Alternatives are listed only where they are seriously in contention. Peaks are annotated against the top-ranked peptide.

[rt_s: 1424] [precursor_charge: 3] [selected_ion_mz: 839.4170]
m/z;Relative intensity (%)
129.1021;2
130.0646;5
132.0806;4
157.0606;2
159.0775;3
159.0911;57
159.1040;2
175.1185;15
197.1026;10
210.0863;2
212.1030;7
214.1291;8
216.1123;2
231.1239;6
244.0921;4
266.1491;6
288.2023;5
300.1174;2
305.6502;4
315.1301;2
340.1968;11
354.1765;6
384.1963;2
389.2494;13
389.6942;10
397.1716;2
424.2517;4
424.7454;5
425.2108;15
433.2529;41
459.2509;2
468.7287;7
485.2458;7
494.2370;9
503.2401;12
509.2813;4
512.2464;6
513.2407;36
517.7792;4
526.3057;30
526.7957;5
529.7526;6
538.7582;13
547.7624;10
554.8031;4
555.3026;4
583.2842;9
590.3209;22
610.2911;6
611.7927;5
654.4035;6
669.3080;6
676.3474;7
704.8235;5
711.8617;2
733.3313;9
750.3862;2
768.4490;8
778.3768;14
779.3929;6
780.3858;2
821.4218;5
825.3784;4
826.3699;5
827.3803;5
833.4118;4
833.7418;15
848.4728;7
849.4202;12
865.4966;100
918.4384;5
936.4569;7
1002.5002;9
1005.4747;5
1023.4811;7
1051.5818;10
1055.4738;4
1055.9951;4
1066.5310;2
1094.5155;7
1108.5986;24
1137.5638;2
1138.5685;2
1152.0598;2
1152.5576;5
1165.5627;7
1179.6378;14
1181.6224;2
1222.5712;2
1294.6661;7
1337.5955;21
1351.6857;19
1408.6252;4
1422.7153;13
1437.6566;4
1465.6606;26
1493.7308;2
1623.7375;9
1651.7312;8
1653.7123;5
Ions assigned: y1 +R 175.1185, y2 +L 288.2023, y3 +T 389.2494, y4 +H 526.3057, y5 +K 654.4035, y6 +N 768.4490, y7 +P 865.4966, y7^2+ 433.2529, y8 +W 1051.5818, y9 +G 1108.5986, y9^2+ 554.8031, y10 +A 1179.6378, y10^2+ 590.3209, y11 +D 1294.6661, y12 +G 1351.6857, y12^2+ 676.3474, y13 +A 1422.7153, y13^2+ 711.8617, y20^2+ 1002.5002, y23^2+ +P(ox)GE 1152.0598, b2 +GR 214.1291, b4 +P(ox)G 384.1963, b5 +E 513.2407, b6 +P 610.2911, b6^2+ 305.6502, b7^2+ +P 354.1765, b8 +A 778.3768, b8^2+ 389.6942, b9 +A 849.4202, b9^2+ 425.2108, b10 +S 936.4569, b10^2+ 468.7287, b11 +S 1023.4811, b11^2+ 512.2464, b12 +A 1094.5155, b12^2+ 547.7624, b13 +A 1165.5627, b13^2+ 583.2842, b14 +G 1222.5712, b14^2+ 611.7927, b15 +D 1337.5955, b15^2+ 669.3080, b16 +A 1408.6252, b16^2+ 704.8235, b17 +G 1465.6606, b17^2+ 733.3313, b18 +W 1651.7312, b18^2+ 826.3699, y4-NH3 509.2813, y7-NH3 848.4728, y7-H2O^2+ 424.2517, y7-NH3^2+ 424.7454, y8-NH3^2+ 517.7792, b2-NH3 197.1026, b10-H2O 918.4384, b11-H2O 1005.4747, b11-H2O^2+ 503.2401, b12-H2O^2+ 538.7582, b22-NH3^2+ 1055.9951, a5 485.2458, a8 750.3862, a9 821.4218, a12 1066.5310, a13 1137.5638, a18 1623.7375, parent-H2O^3+ 833.4118, parent-NH3^3+ 833.7418, internal AS 159.0775, internal PN 212.1030, internal AGD 244.0921, internal PPA 266.1491, internal P(ox)GE 300.1174, internal AAGD 315.1301, internal PNK 340.1968, internal P(ox)GEP 397.1716, W immonium 159.0911, y9^2+ M+1 555.3026, a13 M+1 1138.5685
ID: GRP(ox)GEPPAASSAAGDAGWPNKHTLR
Confidence: 75%
Also possible: none

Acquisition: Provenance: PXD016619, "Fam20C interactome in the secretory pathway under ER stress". Taxonomy: Homo sapiens. Sample conditions: strain: HepG2; material: cells; genotype: FLAG-tagged Fam20C overexpression; extract: anti-FLAG immunoprecipitation, in-gel digest. For digestion, trypsin was used. Instrument and fragmentation method: Q Exactive, HCD.